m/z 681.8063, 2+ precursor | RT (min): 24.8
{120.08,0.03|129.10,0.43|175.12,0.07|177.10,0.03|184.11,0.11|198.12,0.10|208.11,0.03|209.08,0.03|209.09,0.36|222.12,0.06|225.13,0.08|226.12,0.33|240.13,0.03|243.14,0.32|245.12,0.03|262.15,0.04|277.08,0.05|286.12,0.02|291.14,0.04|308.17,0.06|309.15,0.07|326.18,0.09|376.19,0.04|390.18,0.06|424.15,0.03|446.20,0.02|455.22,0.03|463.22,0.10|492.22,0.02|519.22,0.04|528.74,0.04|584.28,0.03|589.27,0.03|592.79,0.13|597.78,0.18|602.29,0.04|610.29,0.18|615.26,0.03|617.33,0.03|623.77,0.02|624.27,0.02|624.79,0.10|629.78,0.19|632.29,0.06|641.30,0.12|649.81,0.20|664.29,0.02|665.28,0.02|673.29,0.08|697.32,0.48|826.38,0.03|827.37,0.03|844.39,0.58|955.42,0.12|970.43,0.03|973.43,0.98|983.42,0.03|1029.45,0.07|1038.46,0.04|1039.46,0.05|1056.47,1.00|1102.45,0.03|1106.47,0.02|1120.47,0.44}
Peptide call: NKM(+15.99)EFSFSNSR (almost certain)
Calculated monoisotopic mass: 1361.6034 Da | Protein: RNA methyltransferase, TrmA family (Fjoh_2500, A5FGZ1) | Position in protein: 133-143 | Order taken from the database: none
Assigned peaks: 175.12: y1, 262.15: y2, 376.19: y3, 463.22: y4, 610.29: y5, 697.32: y6, 844.39: y7, 973.43: y8, 1120.47: y9, 624.79: y10^2, 243.14: b2, 390.18: b3, 519.22: b4, 245.12: y2-17, 446.20: y4-17, 826.38: y7-18, 827.37: y7-17, 955.42: y8-18, 1056.47: y9-64, 1102.45: y9-18, 592.79: y10-64^2, 225.13: b2-18, 226.12: b2-17, 326.18: b3-64, 455.22: b4-64, 602.29: b5-64, 649.81: prec-64^2, 673.29: prec-17^2, 277.08: int. M(+15.99)E, 424.15: int. M(+15.99)EF, 120.08: imm(F)

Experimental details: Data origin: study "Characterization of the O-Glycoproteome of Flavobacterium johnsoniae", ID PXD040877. The sample was sourced from Flavobacterium johnsoniae UW101. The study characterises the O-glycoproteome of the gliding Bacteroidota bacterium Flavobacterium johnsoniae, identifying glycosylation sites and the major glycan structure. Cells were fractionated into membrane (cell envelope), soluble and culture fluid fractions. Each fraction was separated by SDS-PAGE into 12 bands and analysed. Sample conditions: strain: UW101; extract: SDS-PAGE gel bands, trypsin digest. Enzymatic digestion was performed using trypsin. The spectra were recorded on Orbitrap Fusion Lumos.